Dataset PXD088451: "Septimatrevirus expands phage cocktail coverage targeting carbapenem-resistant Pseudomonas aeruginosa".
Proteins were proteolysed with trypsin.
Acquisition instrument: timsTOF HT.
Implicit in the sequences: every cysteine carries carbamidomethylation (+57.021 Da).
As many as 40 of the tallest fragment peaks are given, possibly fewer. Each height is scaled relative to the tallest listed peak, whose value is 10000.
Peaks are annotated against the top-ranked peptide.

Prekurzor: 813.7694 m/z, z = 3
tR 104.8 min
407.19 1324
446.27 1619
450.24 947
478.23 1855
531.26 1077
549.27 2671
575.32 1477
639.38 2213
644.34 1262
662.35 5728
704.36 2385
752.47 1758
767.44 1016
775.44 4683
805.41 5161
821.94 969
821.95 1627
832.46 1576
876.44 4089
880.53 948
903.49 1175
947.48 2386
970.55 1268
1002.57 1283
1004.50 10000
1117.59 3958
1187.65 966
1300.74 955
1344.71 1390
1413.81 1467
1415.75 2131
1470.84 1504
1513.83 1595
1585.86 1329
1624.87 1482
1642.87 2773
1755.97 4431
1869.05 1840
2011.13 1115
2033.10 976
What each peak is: none
Leading candidate: no reliable match
Neutral mass: 2438.286 Da